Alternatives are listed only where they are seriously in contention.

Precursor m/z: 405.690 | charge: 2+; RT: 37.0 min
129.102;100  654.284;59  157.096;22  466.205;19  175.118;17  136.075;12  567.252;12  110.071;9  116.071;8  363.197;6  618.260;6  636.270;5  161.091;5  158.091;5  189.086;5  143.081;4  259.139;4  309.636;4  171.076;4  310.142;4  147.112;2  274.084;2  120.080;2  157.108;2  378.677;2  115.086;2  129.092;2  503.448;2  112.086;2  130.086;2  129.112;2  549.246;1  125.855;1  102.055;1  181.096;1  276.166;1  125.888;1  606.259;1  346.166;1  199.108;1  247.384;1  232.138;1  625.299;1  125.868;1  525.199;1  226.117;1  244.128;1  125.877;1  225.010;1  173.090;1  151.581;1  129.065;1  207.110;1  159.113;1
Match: GVSTCSTR (confidence 99%)
Modifications: none; Elemental formula: C30H55N11O13S; Theoretical neutral mass: 809.3702 Da; Intensity explained: 75%; Bonds covered: 6 of 7; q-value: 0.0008; Taxon: Homo sapiens; Order not fixed by the main ion series: G1-V2
Fragment annotation:
129.102;100[a2]  654.284;59[y6]  157.096;22[b2]  466.205;19[y4]  175.118;17[y1]  136.075;12[unknown]  567.252;12[y5]  110.071;9[unknown]  116.071;8[unknown]  363.197;6[y3]  618.260;6[unknown]  636.270;5[unknown]  161.091;5[internal ST-CO]  158.091;5[y1-NH3]  189.086;5[internal ST]  143.081;4[unknown]  259.139;4[y2-NH3]  309.636;4[unknown]  171.076;4[internal ST-H2O]  310.142;4[unknown]  147.112;2[unknown]  274.084;2[unknown]  120.080;2[unknown]  157.108;2[y1-H2O]  378.677;2[unknown]  115.086;2[unknown]  129.092;2[unknown]  503.448;2[unknown]  112.086;2[Imm-R-NH3]  130.086;2[unknown]  129.112;2[Imm-R]  549.246;1[y5-H2O]  125.855;1[unknown]  102.055;1[unknown]  181.096;1[unknown]  276.166;1[y2]  125.888;1[unknown]  606.259;1[unknown]  346.166;1[unknown]  199.108;1[unknown]  247.384;1[unknown]  232.138;1[unknown]  625.299;1[unknown]  125.868;1[unknown]  525.199;1[unknown]  226.117;1[b3-H2O]  244.128;1[b3]  125.877;1[unknown]  225.010;1[unknown]  173.090;1[unknown]  151.581;1[unknown]  129.065;1[unknown]  207.110;1[unknown]  159.113;1[unknown]

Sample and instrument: The study covers Mycobacterium tuberculosis and Homo sapiens. Proteolysis was carried out with trypsin. Recorded with HCD fragmentation (instrument: Q Exactive).